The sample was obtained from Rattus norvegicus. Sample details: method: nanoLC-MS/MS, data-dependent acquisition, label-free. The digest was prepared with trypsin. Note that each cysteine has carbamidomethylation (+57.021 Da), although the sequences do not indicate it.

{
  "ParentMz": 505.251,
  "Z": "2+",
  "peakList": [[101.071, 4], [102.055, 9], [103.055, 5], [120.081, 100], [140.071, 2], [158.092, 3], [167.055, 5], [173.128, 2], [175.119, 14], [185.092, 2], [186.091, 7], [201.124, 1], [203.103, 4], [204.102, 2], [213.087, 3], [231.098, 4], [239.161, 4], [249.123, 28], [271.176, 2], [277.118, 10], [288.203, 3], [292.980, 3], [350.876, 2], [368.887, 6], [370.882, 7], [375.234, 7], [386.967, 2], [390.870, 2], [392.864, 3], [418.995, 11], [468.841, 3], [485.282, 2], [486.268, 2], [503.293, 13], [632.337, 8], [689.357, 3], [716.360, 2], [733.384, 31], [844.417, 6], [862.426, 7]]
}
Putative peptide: FETEQSLR
Chance of being right: 0.99
PTMs: none
Elemental formula: C43H68N12O16
Calculated mass: 1008.4876 Da
Explained intensity: 80%
Backbone bonds with an ion: 7 of 7
From protein: Keratin, type I cytoskeletal 14 (Krt14, Q6IFV1)
Protein positions: 211-218
Taxon: Rattus norvegicus
Order not shown by the fragments: none
Peaks accounted for:
175.12 y_1
288.20 y_2
375.23 y_3
503.29 y_4
632.34 y_5
733.38 y_6
862.43 y_7
277.12 b_2
158.09 y_1-17
271.18 y_2-17
485.28 y_4-18
486.27 y_4-17
716.36 y_6-17
844.42 y_7-18
249.12 a_2
173.13 internal-SL-28
201.12 internal-SL
203.10 internal-ET-28
213.09 internal-ET-18
231.10 internal-ET
101.07 imm Q
102.06 imm E
120.08 imm F